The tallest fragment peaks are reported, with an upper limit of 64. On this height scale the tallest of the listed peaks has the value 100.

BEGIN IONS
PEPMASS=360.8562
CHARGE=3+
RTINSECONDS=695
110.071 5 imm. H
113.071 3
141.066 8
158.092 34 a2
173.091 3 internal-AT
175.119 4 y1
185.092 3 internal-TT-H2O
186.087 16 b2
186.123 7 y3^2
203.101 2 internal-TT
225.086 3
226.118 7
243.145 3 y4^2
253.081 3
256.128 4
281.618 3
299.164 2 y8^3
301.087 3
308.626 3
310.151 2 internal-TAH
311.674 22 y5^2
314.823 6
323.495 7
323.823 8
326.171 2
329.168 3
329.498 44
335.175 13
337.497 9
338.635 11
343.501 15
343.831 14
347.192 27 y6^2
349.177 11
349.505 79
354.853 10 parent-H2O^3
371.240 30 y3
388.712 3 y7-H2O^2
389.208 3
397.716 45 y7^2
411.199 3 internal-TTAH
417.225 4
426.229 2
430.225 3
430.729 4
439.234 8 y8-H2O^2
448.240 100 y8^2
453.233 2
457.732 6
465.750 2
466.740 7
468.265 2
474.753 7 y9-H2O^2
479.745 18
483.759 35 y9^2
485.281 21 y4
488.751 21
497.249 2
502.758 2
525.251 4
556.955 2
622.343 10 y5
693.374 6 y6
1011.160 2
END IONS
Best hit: NATTAHNPVR
Est. probability: 0.99
Lower-ranked matches: n/a
Modifications: none
Elemental formula: C44H73N17O15
Precursor mass error: -0.4 ppm
Share of listed intensity explained: 54%

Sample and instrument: Recorded for this sample: run type: standard. Spectra were acquired by HCD fragmentation. Origin: chemical peptide synthesis.